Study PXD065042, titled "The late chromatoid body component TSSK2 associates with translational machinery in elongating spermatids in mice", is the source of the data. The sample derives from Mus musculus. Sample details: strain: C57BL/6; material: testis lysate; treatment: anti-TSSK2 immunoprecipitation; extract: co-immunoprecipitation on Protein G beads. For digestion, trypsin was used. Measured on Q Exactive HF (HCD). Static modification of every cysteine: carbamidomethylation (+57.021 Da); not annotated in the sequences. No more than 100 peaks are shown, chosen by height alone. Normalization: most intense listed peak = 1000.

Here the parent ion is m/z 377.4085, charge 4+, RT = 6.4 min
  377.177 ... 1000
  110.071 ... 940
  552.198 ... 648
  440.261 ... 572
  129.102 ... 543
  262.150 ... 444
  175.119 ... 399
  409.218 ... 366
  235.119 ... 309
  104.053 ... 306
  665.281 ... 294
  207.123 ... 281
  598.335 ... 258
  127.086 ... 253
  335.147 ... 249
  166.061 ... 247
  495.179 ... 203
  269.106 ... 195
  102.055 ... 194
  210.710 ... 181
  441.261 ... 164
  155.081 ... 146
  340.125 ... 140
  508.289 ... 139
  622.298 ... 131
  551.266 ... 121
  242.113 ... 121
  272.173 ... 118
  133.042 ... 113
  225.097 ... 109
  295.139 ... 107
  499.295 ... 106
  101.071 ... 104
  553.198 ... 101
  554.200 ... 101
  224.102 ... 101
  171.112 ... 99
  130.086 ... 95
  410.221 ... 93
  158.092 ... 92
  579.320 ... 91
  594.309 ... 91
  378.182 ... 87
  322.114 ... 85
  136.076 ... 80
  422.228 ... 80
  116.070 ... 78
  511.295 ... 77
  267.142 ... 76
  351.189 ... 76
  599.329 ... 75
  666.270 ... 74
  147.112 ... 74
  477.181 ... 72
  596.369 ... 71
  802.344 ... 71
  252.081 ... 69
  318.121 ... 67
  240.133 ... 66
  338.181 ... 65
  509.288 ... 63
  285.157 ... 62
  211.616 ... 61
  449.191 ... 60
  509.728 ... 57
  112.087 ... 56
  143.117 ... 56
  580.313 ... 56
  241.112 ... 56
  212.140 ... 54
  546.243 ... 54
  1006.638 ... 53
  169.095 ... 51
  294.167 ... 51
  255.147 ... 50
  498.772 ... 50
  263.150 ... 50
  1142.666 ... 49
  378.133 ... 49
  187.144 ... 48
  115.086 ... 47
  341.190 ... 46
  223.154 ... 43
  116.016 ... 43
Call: MHSDHPHIGCCR (99%)
PTMs: only the fixed ones | Chemical formula: C59H91N23O18S3 | Precursor error: -1.7 ppm | Intensity explained: 31% | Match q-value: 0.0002 | Source protein: Spermatogenesis-associated protein 6 (Spata6, Q3U6K5) | Protein positions: 287-298 | Precursor neutral mass: 1505.605 Da
Ion assignments: Imm-M 104.053, Imm-H 110.071, Imm-R-NH3 112.087, Imm-C(cam) 133.042, y1-NH3 158.092, y1 175.119, a2 241.112, b2 269.106, y2-NH3 318.121, internal HSD-H2O 322.114, y2 335.147, internal HSD 340.125, internal HSDH 477.181, y3 495.179, y4 552.198, y4 13C 553.198, y5 665.281, y6 802.344